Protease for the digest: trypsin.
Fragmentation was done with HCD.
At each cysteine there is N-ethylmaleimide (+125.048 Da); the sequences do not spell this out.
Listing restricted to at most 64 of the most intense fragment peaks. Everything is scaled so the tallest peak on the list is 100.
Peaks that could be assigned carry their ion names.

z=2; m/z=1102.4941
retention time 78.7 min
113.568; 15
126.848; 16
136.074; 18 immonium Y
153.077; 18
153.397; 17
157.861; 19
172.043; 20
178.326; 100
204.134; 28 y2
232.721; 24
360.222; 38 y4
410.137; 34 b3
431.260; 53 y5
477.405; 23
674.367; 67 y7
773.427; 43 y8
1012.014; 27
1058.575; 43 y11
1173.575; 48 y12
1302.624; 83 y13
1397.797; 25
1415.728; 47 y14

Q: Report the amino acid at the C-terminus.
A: Residue: lysine (K).

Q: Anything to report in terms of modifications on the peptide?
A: Nope.

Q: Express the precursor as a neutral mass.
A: Applying (m/z − 1.00728) × 2 yields 2202.974 Da.

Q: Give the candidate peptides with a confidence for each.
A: MYDSYEIEDGEVVGWAGVGK
Match probability: 0.99
Other candidates: none found

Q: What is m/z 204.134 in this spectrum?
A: The peak at m/z 204.134 belongs to y2, i.e. the last 2 residues (GK), charge 1+.